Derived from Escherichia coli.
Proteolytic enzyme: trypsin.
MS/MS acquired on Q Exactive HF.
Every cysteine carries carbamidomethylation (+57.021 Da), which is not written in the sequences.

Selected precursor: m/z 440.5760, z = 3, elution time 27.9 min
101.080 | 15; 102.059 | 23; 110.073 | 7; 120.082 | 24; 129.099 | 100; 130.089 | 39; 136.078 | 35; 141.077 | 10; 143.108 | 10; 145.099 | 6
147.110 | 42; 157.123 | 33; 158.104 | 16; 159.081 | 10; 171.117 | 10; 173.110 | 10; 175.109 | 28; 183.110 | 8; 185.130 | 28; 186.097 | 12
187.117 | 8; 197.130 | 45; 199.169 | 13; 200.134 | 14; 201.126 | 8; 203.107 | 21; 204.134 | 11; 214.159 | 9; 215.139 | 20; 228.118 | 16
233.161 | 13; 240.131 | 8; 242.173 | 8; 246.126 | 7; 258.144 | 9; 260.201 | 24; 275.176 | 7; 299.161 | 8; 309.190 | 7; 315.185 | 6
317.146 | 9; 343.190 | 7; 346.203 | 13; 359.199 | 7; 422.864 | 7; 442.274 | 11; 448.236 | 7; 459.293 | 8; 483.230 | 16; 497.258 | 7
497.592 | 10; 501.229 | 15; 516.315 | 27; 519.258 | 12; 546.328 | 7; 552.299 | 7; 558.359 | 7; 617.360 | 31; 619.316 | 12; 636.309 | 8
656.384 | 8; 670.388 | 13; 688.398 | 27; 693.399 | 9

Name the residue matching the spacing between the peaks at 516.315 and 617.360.
A residue mass of 101.048, that of threonine (T), matches the observed gap of 101.045.

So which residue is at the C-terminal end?
Lysine, written K.

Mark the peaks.
147.110: y1 +K
275.176: y2 +Q
346.203: y3 +A
459.293: y4 +L
516.315: y5 +G
617.360: y6 +T
309.190: y6^2+
688.398: y7 +A
203.107: b2 +TT
130.089: y1-17
258.144: y2-17
442.274: y4-17
670.388: y7-18
501.229: b6-18
175.109: a2
317.146: int(SSAA)

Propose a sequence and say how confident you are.
TTSSAAIATGLAQK, 99%

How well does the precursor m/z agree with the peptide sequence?
The calculated value is m/z 440.5770, and the resulting error is -2.3 ppm.